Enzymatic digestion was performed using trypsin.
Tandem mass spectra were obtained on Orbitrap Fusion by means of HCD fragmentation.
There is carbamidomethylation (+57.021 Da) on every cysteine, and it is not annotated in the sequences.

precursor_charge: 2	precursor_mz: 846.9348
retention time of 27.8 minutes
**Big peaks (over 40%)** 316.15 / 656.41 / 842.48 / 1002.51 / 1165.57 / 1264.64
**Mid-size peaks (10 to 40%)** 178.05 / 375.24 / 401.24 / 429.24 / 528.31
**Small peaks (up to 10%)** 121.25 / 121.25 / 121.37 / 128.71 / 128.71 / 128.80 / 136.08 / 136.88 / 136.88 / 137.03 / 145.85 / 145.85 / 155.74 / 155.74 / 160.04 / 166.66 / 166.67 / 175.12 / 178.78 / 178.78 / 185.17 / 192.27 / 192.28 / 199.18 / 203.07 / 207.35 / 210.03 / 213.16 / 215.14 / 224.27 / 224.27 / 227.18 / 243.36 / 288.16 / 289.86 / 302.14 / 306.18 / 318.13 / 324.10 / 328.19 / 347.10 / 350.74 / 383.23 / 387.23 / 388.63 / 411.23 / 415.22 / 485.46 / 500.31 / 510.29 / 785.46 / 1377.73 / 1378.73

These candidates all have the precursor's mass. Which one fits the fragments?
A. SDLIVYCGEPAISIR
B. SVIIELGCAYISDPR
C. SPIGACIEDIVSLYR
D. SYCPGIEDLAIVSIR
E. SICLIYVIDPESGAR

A
How many b and y ions match? 13 for A, 1 for B, 1 for C, 2 for D and 1 for E.

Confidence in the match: high
Fragment ions: 175.12: y1; 375.24: y3; 656.41: y6; 785.46: y7; 842.48: y8; 1002.51: y9; 1165.57: y10; 1264.64: y11; 1377.73: y12; 203.07: b2; 316.15: b3; 429.24: b4; 528.31: b5; 411.23: b4-H2O; 510.29: b5-H2O; 288.16: a3; 401.24: a4; 500.31: a5; 185.17: IV-CO internal; 199.18: LI-CO internal; 213.16: IV internal; 227.18: LI internal; 324.10: YC internal; 347.10: CGE internal; 136.08: Y immonium; 1378.73: y12 iso1